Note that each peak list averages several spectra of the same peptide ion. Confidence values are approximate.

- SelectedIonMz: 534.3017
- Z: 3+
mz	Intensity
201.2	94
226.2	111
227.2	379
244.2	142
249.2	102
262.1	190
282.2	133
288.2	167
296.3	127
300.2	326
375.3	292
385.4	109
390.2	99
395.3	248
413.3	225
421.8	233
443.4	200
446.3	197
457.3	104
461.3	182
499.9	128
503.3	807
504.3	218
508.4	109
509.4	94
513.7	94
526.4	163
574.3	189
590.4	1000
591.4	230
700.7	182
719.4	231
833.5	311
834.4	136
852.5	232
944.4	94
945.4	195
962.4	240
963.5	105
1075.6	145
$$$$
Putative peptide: ILSVLLENESGALSR
Probability correct: 0.99
Modifications: none
Elemental formula: C69H121N19O24
Matched intensity: 66%
Backbone bonds with an ion: 11 of 14
Protein's organism: Escherichia coli
Assigned peaks:
590.4: y6
503.3: y5
227.2: b2
833.5: y8
375.3: y3
395.3: b4-H2O
962.4: y9
719.4: y7
591.4: y6 13C
413.3: b4
504.3: y5 13C
446.3: y4
945.4: y9-NH3
262.1: y2
526.4: b5
1075.6: y10
244.2: y2-H2O
834.4: y8 13C
508.4: b5-H2O
963.5: y9 13C
944.4: y9-H2O

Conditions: The sample derives from Escherichia coli. Fragment ions were generated by HCD. Fragments were measured at unit resolution, so match them within 0.5 m/z.